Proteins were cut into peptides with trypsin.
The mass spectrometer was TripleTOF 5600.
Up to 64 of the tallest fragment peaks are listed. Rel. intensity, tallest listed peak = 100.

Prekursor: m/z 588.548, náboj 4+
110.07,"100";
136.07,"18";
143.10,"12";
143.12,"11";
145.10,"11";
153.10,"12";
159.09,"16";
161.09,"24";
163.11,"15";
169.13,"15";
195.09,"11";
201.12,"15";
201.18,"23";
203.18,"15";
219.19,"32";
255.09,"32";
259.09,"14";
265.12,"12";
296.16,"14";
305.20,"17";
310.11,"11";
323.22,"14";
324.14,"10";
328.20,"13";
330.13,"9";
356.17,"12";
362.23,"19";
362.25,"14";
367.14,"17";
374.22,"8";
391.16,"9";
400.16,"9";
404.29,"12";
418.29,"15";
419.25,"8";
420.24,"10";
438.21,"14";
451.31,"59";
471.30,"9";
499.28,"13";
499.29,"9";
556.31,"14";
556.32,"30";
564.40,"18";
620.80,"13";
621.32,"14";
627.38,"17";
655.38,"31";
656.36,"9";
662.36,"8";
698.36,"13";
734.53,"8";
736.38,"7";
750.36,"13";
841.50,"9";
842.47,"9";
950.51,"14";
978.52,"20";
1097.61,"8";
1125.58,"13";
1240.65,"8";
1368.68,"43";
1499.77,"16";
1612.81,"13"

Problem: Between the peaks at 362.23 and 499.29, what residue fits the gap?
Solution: Between the peaks lies a gap of 137.06, matching histidine (H), for which the residue mass is 137.06.

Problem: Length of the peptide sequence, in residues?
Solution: 19 residues in total.

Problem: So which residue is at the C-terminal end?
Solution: Alanine, A.

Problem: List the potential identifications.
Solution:
  (itraq8)-GHGVWHFDQMLLHGDGVAA, probability 99%

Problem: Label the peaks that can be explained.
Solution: imm(H) at 110.07 | y2 at 161.09 | HGD internal at 310.11 | b4++ at 328.20 | b1 at 362.23 | HGDG internal at 367.14 | FDQ internal at 391.16 | a2 at 471.30 | b2 at 499.29 | b3 at 556.31 | b8++ at 620.80 | a4 at 627.38 | b4 at 655.38 | b10++ at 750.36 | b6 at 978.52 | b7 at 1125.58 | b9 at 1368.68 | b11 at 1612.81